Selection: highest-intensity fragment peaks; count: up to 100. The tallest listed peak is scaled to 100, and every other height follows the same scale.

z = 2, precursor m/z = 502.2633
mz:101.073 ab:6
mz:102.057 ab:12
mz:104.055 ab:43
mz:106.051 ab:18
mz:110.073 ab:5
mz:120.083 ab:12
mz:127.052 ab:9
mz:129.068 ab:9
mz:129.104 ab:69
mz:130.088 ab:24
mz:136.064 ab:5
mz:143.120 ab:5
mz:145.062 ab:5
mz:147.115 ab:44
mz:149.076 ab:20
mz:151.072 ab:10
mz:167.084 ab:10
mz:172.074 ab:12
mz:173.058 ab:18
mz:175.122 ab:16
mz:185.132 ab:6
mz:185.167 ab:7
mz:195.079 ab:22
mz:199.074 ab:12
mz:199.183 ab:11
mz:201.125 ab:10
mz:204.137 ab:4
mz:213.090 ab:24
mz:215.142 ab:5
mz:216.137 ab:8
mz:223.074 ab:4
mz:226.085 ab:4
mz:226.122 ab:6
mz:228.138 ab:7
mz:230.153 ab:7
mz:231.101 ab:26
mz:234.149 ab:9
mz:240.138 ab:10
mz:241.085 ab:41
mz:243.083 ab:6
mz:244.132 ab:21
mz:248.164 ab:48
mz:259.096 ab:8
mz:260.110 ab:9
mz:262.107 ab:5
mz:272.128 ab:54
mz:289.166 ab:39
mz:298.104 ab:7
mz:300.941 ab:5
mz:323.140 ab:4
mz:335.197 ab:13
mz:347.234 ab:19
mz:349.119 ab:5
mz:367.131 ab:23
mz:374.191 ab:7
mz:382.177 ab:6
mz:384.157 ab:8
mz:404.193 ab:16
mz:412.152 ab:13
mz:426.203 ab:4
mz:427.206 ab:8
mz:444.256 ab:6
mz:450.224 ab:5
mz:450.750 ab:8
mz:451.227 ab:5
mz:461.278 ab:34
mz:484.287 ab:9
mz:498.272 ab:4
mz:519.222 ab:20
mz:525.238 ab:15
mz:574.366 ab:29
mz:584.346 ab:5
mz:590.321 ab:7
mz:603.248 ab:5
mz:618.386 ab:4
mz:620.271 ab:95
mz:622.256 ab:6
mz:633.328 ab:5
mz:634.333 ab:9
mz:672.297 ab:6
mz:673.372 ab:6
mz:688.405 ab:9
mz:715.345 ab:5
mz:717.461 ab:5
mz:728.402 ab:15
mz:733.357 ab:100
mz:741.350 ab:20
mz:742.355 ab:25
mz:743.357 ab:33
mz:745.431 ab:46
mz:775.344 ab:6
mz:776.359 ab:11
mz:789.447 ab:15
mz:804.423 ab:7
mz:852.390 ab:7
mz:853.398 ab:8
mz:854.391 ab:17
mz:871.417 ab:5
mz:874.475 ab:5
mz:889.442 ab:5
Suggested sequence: EEGNLNVTK, high
Error: +13.8 ppm; Explained intensity: 31%; Cleavages seen: 8 of 8; Source protein: Tetratricopeptide repeat protein (CKN69_10445, A0A5F0MC66); Position in protein: 386-394; Protein's organism: Carnobacterium divergens
Annotation:
102.057 → a1
129.104 → y1-H2O
130.088 → y1-NH3
147.115 → y1
230.153 → y2-H2O
231.101 → a2
241.085 → b2-H2O
248.164 → y2
259.096 → b2
298.104 → b3-H2O
347.234 → y3
412.152 → b4-H2O
444.256 → y4-NH3
461.278 → y4
525.238 → b5-H2O
574.366 → y5
688.405 → y6
728.402 → y7-NH3
745.431 → y7
874.475 → y8

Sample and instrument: The sample: material: bacterial cells; medium: meat simulation medium; time: exponential growth phase. The digestion used trypsin. MS2 spectra: HCD, acquired on Q Exactive HF-X.